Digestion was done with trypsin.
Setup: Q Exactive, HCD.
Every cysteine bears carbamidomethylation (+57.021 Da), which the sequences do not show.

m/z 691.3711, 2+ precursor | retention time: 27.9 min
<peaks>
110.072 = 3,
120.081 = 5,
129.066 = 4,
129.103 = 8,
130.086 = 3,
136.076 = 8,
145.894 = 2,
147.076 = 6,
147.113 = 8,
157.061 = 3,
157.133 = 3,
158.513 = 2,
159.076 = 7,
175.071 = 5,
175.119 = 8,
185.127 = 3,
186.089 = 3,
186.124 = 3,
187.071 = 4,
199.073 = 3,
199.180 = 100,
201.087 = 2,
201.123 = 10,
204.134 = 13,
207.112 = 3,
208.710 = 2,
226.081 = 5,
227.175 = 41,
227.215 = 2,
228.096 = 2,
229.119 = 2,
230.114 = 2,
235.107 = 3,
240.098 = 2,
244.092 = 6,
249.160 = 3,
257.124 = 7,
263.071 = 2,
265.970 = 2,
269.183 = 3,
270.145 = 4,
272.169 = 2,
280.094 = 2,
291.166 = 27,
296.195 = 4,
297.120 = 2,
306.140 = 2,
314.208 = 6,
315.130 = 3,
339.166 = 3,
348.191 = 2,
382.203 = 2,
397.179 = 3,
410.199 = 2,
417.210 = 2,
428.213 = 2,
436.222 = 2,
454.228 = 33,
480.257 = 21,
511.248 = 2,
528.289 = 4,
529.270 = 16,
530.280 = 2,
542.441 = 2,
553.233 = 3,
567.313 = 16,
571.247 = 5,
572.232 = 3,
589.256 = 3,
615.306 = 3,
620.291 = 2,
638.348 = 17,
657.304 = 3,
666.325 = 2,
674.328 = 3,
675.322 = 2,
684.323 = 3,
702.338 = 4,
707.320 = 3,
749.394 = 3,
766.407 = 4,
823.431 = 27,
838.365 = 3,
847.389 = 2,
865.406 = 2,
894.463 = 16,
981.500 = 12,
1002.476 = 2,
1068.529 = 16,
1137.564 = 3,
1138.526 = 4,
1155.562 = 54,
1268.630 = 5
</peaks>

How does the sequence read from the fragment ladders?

The precursor is at m/z 691.3711, its charge is 2+, and its neutral mass is 1380.728 Da.

y series from the C-terminal end, starting value H2O + H+ (19.018):
y1 147.113: +128.095 = K
y2 204.134: +57.021 = G
y3 291.166: +87.032 = S
y4 454.228: +163.062 = Y
y5 567.313: +113.085 = L/I
y6 638.348: +71.035 = A
y7 766.407: +128.059 = Q
y8 823.431: +57.024 = G
y9 894.463: +71.032 = A
y10 981.500: +87.037 = S
y11 1068.529: +87.029 = S
y12 1155.562: +87.033 = S
Intact peptide (MH+) less the final y ion: 226.17 = a mass that would fit L/I + L/I

b series, N-terminal residue first, counted from a proton (1.007):
b2 227.175: +226.168 = a mass that would fit L/I + L/I
b3 314.208: +87.033 = S

That gives <226.168>SSSAGQALYSGK; these steps do not settle the rest. Each L may be isoleucine.

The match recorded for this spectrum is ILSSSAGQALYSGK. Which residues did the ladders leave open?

Gap 226.168 -> IL (226.168)
The whole peptide comes to 1380.725 Da, against 1380.728 measured.

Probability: 0.99
Peak identities:
y1 +K 147.11
y2 +G 204.13
y3 +S 291.17
y4 +Y 454.23
y5 +L 567.31
y6 +A 638.35
y7 +Q 766.41
y8 +G 823.43
y9 +A 894.46
y10 +S 981.50
y11 +S 1068.53
y12 +S 1155.56
b2 +IL 227.18
b3 +S 314.21
y1-H2O 129.10
y1-NH3 130.09
y2-H2O 186.12
y4-H2O 436.22
y12-NH3 1138.53
b3-H2O 296.20
a2 199.18
int(AG) 129.07
int(SS-CO) 147.08
int(SS-H2O) 157.06
int(AL-CO) 157.13
int(SA) 159.08
int(SS) 175.07
int(AL) 185.13
int(LS) 201.12
int(AGQ) 257.12
int(ALY) 348.19
Y immonium 136.08